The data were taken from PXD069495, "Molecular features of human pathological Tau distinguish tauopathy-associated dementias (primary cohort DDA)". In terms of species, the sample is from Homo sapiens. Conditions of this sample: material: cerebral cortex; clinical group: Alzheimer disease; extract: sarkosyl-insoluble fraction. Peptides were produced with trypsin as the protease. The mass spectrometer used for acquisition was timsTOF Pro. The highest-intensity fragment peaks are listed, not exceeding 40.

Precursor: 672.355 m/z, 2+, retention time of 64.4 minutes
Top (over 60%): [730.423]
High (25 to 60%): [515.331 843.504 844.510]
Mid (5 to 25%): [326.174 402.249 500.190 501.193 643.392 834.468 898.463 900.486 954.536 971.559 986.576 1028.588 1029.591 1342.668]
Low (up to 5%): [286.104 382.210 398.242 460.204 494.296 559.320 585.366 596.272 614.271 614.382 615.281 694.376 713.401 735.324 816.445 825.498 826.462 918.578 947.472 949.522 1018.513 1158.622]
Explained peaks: {"730.42": "y6", "515.33": "y4", "844.51": "y7 isotope", "843.50": "y7", "402.25": "y3", "501.19": "b5", "1028.59": "y9", "643.39": "y5", "971.56": "y8", "954.54": "y8-NH3", "614.27": "b6", "596.27": "b6-H2O", "713.40": "y6-NH3", "825.50": "y7-H2O"}
Interpretation: DAEGQISQLLNR
Est. probability: 99%
Formula: C55H94N18O21 | Monoisotopic mass: 1342.6841 Da | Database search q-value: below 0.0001 | Measured neutral mass: 1342.695 Da | Order taken from the database: D1-E3, L10-R12